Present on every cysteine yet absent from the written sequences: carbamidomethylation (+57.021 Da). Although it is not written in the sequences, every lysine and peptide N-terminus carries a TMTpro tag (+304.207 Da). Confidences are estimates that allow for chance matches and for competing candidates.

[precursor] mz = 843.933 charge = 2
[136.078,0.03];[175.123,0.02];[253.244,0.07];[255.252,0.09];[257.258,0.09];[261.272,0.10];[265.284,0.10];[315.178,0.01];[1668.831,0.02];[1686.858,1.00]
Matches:
- SVVYQETNGETR, 0.60
Neutral mass: 1685.851 Da
Matched peaks: p 1686.858 | immonium Y 136.078

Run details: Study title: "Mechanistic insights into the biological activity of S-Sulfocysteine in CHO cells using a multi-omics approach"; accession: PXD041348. The sample was prepared from Cricetulus griseus. Sample conditions: run type: fraction series; strain: CHO-K1 GS; material: cells; extract: tryptic peptides, high pH reversed-phase fraction; fraction: fraction 1. Protease used: trypsin. Measurements were performed with timsTOF Pro as the instrument.